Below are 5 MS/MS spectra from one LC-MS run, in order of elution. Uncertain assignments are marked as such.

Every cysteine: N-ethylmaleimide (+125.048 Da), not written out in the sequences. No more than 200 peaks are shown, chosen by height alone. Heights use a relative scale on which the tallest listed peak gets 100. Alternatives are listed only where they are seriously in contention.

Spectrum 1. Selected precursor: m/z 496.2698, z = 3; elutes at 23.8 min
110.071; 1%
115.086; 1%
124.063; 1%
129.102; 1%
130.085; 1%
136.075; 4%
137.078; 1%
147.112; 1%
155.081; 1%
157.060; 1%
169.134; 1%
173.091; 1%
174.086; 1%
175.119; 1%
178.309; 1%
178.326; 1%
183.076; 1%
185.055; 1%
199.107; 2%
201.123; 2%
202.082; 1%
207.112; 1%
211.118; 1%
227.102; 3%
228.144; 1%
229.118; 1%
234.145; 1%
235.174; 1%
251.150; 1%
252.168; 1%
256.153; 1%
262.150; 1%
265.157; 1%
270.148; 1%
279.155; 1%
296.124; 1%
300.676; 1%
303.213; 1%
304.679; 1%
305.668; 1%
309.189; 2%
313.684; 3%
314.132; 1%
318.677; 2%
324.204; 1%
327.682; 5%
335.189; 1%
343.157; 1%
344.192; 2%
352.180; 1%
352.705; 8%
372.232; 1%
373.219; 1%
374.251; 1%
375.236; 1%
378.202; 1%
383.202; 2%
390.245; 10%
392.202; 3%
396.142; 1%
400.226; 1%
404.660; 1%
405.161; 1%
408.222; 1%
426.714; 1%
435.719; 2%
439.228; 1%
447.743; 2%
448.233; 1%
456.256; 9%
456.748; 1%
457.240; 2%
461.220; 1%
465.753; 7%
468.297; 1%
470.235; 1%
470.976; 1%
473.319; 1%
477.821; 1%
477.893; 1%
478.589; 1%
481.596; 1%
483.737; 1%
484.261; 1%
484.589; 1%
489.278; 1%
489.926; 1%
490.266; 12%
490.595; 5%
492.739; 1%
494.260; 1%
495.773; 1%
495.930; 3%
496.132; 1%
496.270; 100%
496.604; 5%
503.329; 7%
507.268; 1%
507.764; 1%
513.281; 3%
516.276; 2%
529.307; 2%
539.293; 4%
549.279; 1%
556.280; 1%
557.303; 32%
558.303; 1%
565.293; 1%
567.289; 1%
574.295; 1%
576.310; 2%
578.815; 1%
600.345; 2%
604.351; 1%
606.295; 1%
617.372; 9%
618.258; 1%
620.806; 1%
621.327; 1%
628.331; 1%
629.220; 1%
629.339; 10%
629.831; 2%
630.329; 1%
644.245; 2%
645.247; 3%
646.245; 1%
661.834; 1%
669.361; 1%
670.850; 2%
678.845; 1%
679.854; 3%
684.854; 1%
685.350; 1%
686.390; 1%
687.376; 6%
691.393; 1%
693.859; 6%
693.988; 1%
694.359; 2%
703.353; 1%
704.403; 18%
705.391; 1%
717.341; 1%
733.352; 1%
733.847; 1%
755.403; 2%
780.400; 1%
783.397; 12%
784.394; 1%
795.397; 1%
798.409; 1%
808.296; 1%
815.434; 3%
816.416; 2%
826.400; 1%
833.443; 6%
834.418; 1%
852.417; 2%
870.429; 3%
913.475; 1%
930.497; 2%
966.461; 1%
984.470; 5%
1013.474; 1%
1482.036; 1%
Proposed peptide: ARLDTPESNLSRK
Estimated probability: 0.99
Modified residues: none
Share of listed intensity explained: 75%
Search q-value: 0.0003
Peak identities: 147.112 -> y1, 303.213 -> y2, 390.245 -> y3, 503.329 -> y4, 252.168 -> y4²⁺, 617.372 -> y5, 309.189 -> y5²⁺, 704.403 -> y6, 352.705 -> y6²⁺, 833.443 -> y7, 930.497 -> y8, 465.753 -> y8²⁺, 516.276 -> y9²⁺, 228.144 -> b2, 456.256 -> b4, 557.303 -> b5, 279.155 -> b5²⁺, 327.682 -> b6²⁺, 783.397 -> b7, 392.202 -> b7²⁺, 870.429 -> b8, 435.719 -> b8²⁺, 984.470 -> b9, 492.739 -> b9²⁺, 549.279 -> b10²⁺, 670.850 -> b12²⁺, 129.102 -> y1-H2O, 130.085 -> y1-NH3, 372.232 -> y3-H2O, 373.219 -> y3-NH3, 600.345 -> y5-NH3, 300.676 -> y5-NH3²⁺, 686.390 -> y6-H2O, 687.376 -> y6-NH3, 344.192 -> y6-NH3²⁺, 815.434 -> y7-H2O, 816.416 -> y7-NH3, 408.222 -> y7-H2O²⁺, 913.475 -> y8-NH3, 456.748 -> y8-H2O²⁺, 457.240 -> y8-NH3²⁺, 507.268 -> y9-H2O²⁺, 507.764 -> y9-NH3²⁺, 621.327 -> y11-H2O²⁺, 211.118 -> b2-NH3, 324.204 -> b3-NH3, 439.228 -> b4-NH3, 539.293 -> b5-H2O, 270.148 -> b5-H2O²⁺, 318.677 -> b6-H2O²⁺, 852.417 -> b8-H2O, 426.714 -> b8-H2O²⁺, 966.461 -> b9-H2O, 483.737 -> b9-H2O²⁺, 529.307 -> a5, 755.403 -> a7, 490.266 -> precursor-H2O³⁺, 496.270 -> precursor³⁺, 174.086 -> internal-SN-CO, 199.107 -> internal-TP, 201.123 -> internal-LS, 202.082 -> internal-SN, 227.102 -> internal-PE, 229.118 -> internal-LD, 296.124 -> internal-DTP-H2O, 314.132 -> internal-DTP, 496.604 -> precursor³⁺+i, 558.303 -> b5+i, 784.394 -> b7+i

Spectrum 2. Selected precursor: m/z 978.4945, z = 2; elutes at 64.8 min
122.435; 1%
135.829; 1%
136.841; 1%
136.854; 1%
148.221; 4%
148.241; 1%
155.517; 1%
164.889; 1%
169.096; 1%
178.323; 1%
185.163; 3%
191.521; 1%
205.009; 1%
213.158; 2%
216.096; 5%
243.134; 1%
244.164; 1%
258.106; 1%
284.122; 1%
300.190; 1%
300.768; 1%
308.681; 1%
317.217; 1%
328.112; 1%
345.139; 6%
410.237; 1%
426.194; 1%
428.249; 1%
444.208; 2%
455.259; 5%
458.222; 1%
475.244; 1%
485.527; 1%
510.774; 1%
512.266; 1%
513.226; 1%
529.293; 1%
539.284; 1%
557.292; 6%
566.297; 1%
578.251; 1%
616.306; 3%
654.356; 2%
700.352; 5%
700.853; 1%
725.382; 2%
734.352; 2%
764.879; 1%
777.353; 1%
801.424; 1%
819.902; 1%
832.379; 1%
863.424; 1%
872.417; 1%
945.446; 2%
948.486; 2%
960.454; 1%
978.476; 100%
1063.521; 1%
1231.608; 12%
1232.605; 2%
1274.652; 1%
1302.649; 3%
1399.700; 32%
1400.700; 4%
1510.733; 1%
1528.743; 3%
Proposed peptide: IVSQEPAPADFFAQPNPK
Estimated probability: 0.99
Modified residues: none
Share of listed intensity explained: 47%
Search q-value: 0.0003
Peak identities: 244.164 -> y2, 455.259 -> y4, 801.424 -> y7, 948.486 -> y8, 1063.521 -> y9, 1231.608 -> y11, 616.306 -> y11²⁺, 1399.700 -> y13, 700.352 -> y13²⁺, 1528.743 -> y14, 764.879 -> y14²⁺, 872.417 -> y16²⁺, 213.158 -> b2, 300.190 -> b3, 428.249 -> b4, 557.292 -> b5, 725.382 -> b7, 1302.649 -> b12, 566.297 -> y5-NH3, 1510.733 -> y14-H2O, 819.902 -> y15-H2O²⁺, 863.424 -> y16-H2O²⁺, 410.237 -> b4-H2O, 539.284 -> b5-H2O, 185.163 -> a2, 529.293 -> a5, 169.096 -> internal-PA, 216.096 -> internal-SQ, 258.106 -> internal-QE, 284.122 -> internal-PAD, 345.139 -> internal-SQE, 444.208 -> internal-VSQE, 700.853 -> y13²⁺+i, 1232.605 -> y11+i, 1400.700 -> y13+i

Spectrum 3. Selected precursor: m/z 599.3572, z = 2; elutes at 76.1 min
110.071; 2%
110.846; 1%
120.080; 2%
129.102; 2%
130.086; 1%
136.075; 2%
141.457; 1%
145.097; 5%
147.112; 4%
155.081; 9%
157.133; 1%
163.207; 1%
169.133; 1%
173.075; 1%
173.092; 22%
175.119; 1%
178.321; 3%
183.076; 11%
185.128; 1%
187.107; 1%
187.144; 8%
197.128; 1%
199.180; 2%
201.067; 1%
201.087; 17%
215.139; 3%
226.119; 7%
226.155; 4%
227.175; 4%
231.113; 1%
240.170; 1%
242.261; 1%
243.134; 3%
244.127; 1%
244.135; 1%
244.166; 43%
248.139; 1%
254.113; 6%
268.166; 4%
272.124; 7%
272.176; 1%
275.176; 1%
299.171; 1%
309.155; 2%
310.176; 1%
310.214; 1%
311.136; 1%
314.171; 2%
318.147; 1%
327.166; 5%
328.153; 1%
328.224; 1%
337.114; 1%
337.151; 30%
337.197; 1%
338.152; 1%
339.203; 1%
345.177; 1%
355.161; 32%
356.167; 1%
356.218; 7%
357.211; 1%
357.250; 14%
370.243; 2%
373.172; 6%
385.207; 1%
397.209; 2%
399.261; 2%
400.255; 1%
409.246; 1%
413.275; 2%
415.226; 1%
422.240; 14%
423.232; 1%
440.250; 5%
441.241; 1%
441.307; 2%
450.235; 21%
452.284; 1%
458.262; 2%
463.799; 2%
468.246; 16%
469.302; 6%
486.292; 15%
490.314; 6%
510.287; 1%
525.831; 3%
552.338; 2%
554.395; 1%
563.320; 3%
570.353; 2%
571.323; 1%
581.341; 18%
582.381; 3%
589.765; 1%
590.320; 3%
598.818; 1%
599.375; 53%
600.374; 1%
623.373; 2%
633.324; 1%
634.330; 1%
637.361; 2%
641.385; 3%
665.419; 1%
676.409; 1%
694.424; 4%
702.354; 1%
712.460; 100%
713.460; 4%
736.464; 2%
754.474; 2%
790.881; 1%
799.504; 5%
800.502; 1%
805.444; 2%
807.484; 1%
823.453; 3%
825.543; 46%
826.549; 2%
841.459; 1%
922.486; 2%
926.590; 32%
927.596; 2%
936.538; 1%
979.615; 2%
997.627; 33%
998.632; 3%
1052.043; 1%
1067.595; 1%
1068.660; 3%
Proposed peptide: EAATILLELPK
Estimated probability: 0.99
Modified residues: none
Share of listed intensity explained: 64%
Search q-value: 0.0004
Peak identities: 147.112 -> y1, 244.166 -> y2, 357.250 -> y3, 486.292 -> y4, 712.460 -> y6, 825.543 -> y7, 413.275 -> y7²⁺, 926.590 -> y8, 463.799 -> y8²⁺, 997.627 -> y9, 1068.660 -> y10, 201.087 -> b2, 272.124 -> b3, 373.172 -> b4, 841.459 -> b8, 129.102 -> y1-H2O, 130.086 -> y1-NH3, 226.155 -> y2-H2O, 979.615 -> y9-H2O, 490.314 -> y9-H2O²⁺, 525.831 -> y10-H2O²⁺, 183.076 -> b2-H2O, 254.113 -> b3-H2O, 355.161 -> b4-H2O, 468.246 -> b5-H2O, 823.453 -> b8-H2O, 936.538 -> b9-H2O, 173.092 -> a2, 244.127 -> a3, 345.177 -> a4, 187.144 -> internal-TI-CO, 197.128 -> internal-TI-H2O, 199.180 -> internal-IL-CO, 215.139 -> internal-TI, 227.175 -> internal-IL, 243.134 -> internal-LE, 310.214 -> internal-TIL-H2O, 328.224 -> internal-TIL, 356.218 -> internal-LLE, 357.211 -> internal-AATI, 399.261 -> internal-ATIL, 441.307 -> internal-TILL, 469.302 -> internal-ILLE, 356.167 -> b4-H2O+i, 713.460 -> y6+i, 826.549 -> y7+i, 927.596 -> y8+i, 998.632 -> y9+i

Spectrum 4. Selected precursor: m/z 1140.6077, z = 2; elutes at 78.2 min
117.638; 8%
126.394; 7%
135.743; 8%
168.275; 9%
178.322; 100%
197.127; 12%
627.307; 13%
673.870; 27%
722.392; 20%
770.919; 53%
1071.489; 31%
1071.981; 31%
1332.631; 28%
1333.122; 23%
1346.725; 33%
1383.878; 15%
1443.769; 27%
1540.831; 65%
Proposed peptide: TAELPDLPPPPPLPTPGPSTSAK
Estimated probability: 0.60
Peak identities: 1346.725 -> y14, 673.870 -> y14²⁺, 1443.769 -> y15, 722.392 -> y15²⁺, 1540.831 -> y16, 770.919 -> y16²⁺

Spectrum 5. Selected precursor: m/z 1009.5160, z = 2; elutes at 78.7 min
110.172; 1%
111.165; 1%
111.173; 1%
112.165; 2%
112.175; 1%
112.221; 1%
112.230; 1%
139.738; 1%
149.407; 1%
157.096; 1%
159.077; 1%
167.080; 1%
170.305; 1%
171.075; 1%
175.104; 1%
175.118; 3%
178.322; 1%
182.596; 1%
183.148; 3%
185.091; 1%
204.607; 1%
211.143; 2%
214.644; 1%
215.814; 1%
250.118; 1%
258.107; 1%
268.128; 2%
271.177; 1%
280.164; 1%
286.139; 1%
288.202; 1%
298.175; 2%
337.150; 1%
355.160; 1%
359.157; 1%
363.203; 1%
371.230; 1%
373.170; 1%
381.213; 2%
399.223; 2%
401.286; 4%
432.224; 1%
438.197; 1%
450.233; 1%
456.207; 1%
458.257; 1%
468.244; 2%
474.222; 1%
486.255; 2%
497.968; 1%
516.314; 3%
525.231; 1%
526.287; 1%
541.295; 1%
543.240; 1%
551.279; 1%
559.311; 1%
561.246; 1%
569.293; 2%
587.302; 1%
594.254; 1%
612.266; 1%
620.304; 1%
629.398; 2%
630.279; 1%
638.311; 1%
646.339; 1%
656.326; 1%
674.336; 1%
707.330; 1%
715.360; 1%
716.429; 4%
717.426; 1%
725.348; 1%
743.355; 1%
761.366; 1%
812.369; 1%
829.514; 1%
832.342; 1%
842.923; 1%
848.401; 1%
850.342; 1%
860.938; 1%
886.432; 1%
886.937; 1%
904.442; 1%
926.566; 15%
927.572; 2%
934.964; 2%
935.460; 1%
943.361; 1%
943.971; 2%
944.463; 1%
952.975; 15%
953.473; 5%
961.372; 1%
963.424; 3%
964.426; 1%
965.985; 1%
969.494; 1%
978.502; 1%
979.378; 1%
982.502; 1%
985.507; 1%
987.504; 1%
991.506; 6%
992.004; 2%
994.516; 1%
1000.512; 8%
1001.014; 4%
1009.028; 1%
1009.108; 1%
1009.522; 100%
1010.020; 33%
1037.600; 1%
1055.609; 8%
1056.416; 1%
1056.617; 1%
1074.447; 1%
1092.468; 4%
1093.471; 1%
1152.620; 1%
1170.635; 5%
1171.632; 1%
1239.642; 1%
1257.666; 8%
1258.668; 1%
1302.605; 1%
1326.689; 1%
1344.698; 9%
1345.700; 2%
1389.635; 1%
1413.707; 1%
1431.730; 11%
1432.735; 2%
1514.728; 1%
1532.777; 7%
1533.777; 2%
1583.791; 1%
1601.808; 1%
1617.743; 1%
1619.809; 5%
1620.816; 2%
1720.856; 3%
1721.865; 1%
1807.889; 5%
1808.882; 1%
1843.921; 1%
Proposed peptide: LPSTSTSSSDEPLSLDLLR
Estimated probability: 0.99
Modified residues: none
Share of listed intensity explained: 88%
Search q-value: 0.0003
Organism: Rhodotorula toruloides
Peak identities: 175.118 -> y1, 288.202 -> y2, 401.286 -> y3, 516.314 -> y4, 629.398 -> y5, 716.429 -> y6, 829.514 -> y7, 926.566 -> y8, 1055.609 -> y9, 1170.635 -> y10, 1257.666 -> y11, 1344.698 -> y12, 1431.730 -> y13, 1532.777 -> y14, 1619.809 -> y15, 1720.856 -> y16, 860.938 -> y16²⁺, 1807.889 -> y17, 904.442 -> y17²⁺, 952.975 -> y18²⁺, 211.143 -> b2, 298.175 -> b3, 399.223 -> b4, 486.255 -> b5, 587.302 -> b6, 674.336 -> b7, 761.366 -> b8, 848.401 -> b9, 963.424 -> b10, 1092.468 -> b11, 1302.605 -> b13, 1389.635 -> b14, 1617.743 -> b16, 1843.921 -> b18, 271.177 -> y2-NH3, 1037.600 -> y9-H2O, 1152.620 -> y10-H2O, 1326.689 -> y12-H2O, 1413.707 -> y13-H2O, 1601.808 -> y15-H2O, 943.971 -> y18-H2O²⁺, 280.164 -> b3-H2O, 381.213 -> b4-H2O, 468.244 -> b5-H2O, 569.293 -> b6-H2O, 656.326 -> b7-H2O, 743.355 -> b8-H2O, 1074.447 -> b11-H2O, 183.148 -> a2, 371.230 -> a4, 458.257 -> a5, 559.311 -> a6, 646.339 -> a7, 1000.512 -> precursor-H2O²⁺, 1009.522 -> precursor²⁺, 157.096 -> internal-PS-CO, 167.080 -> internal-PS-H2O, 185.091 -> internal-PS, 268.128 -> internal-PST-H2O, 286.139 -> internal-PST, 373.170 -> internal-PSTS, 474.222 -> internal-PSTST, 526.287 -> internal-PLSLD, 561.246 -> internal-PSTSTS, 717.426 -> y6+i, 927.572 -> y8+i, 953.473 -> y18²⁺+i, 964.426 -> b10+i, 1001.014 -> precursor-H2O²⁺+i, 1010.020 -> precursor²⁺+i, 1056.617 -> y9+i, 1093.471 -> b11+i, 1171.632 -> y10+i, 1258.668 -> y11+i, 1345.700 -> y12+i, 1432.735 -> y13+i, 1533.777 -> y14+i, 1620.816 -> y15+i, 1721.865 -> y16+i, 1808.882 -> y17+i

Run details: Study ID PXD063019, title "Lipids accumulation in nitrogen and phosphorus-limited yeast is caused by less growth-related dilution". Organisms in this study: Yarrowia lipolytica and Rhodotorula toruloides. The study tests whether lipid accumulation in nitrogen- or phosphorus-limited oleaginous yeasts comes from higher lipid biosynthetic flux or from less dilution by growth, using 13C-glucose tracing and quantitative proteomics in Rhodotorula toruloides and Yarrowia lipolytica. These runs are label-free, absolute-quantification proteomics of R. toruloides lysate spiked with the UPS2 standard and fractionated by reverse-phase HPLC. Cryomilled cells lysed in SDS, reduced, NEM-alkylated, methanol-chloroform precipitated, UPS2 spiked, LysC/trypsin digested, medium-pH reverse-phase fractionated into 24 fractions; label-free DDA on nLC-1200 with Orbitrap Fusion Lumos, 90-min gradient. Experimental condition: strain: IFO0880; material: cells; method: label-free data-dependent acquisition, Orbitrap Fusion Lumos. The proteins had been digested by trypsin. The method of fragmentation was HCD.